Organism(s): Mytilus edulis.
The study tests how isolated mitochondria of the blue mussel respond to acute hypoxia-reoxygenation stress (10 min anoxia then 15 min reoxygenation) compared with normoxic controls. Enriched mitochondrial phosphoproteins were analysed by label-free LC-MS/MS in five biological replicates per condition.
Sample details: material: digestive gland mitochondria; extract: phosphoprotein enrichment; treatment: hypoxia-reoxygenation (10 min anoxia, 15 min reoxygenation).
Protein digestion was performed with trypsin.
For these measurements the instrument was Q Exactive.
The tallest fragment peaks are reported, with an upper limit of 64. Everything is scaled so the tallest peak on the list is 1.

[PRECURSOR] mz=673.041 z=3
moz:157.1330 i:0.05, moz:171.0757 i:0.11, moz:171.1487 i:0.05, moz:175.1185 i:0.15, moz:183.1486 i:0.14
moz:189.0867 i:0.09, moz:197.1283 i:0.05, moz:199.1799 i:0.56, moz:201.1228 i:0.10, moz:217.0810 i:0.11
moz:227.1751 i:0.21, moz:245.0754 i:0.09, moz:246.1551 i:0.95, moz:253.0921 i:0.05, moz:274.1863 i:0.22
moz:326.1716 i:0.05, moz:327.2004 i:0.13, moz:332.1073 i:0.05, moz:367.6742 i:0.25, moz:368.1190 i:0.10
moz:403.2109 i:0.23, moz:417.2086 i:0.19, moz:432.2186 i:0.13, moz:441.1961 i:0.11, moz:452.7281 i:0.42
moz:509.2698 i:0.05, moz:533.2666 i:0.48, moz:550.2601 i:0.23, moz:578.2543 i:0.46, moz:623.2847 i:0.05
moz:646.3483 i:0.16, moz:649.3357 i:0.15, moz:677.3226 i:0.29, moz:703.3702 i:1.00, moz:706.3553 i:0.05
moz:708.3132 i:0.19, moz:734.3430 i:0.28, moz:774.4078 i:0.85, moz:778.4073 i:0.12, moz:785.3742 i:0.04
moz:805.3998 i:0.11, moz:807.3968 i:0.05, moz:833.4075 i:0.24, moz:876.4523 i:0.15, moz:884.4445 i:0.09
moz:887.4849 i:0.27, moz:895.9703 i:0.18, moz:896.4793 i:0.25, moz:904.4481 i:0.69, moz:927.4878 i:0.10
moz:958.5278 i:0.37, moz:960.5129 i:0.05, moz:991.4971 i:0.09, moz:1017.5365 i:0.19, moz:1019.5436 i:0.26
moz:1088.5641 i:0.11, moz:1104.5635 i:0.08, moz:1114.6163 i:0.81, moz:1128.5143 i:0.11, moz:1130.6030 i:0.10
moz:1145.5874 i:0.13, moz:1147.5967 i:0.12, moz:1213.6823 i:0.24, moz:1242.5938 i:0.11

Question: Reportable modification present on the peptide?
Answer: Modifications to report: none.

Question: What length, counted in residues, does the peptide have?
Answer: It has 20 residues.

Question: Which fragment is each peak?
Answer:
  175.1185 y1
  246.1551 y2
  432.2186 y4
  533.2666 y5
  646.3483 y6
  703.3702 y7
  774.4078 y8
  887.4849 y9
  958.5278 y10
  1114.6163 y12
  1213.6823 y13
  895.9703 y18^2
  227.1751 b2
  960.5129 b9
  199.1799 a2
  253.0921 int. DH
  326.1716 int. PID
  327.2004 int. VGVA
  368.1190 int. DDH
  441.1961 int. PIDD
  578.2543 int. PIDDH
  677.3226 int. PIDDHV
  896.4793 y18^2 13C

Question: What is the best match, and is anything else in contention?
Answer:
- ILPIDDHVGVAIAGLTADAR (0.99)

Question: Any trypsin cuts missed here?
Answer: Missed cleavages: none.

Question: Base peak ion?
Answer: The ion observed at m/z 703.3702 is y7. It represents the last 7 residues (GLTADAR), charge 1+.

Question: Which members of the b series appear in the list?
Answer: b2 and b9.

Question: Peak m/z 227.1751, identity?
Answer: The annotation at m/z 227.1751 is b2, which stands for the first 2 residues (IL), charge 1+.